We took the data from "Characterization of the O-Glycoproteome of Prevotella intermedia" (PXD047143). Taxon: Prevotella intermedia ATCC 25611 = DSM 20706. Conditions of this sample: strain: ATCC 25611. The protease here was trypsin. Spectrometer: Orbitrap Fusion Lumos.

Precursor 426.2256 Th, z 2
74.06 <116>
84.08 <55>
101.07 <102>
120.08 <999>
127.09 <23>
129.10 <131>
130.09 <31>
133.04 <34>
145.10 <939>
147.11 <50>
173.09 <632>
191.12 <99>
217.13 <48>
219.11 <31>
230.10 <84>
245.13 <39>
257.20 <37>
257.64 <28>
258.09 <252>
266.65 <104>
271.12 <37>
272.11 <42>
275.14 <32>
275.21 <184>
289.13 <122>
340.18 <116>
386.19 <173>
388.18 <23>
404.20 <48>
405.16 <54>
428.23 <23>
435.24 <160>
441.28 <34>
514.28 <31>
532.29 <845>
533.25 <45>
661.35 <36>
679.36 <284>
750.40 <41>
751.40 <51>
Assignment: TAFPC(cam)KK - very high, 99%
PTMs: carbamidomethylation on C5; Formula: C38H62N10O10S; Matched intensity: 92%; Backbone bonds with an ion: 6 of 6; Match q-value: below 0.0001; Observed mass: 850.437 Da
Ions assigned: 74.06 = a1, 84.08 = imm. K-NH3, 120.08 = imm. F, 129.10 = y1-H2O, 130.09 = y1-NH3, 133.04 = imm. C(cam), 145.10 = a2, 147.11 = y1, 173.09 = b2, 191.12 = int AF-CO, 217.13 = int FP-CO, 219.11 = int AF, 230.10 = int PC(cam)-CO, 245.13 = int FP, 257.20 = y2-H2O, 258.09 = int PC(cam), 266.65 = y4²⁺, 275.21 = y2, 289.13 = int C(cam)K, 340.18 = y5²⁺, 386.19 = int PC(cam)K, 405.16 = int FPC(cam), 435.24 = y3, 514.28 = y4-H2O, 532.29 = y4, 533.25 = int FPC(cam)K, 679.36 = y5, 750.40 = y6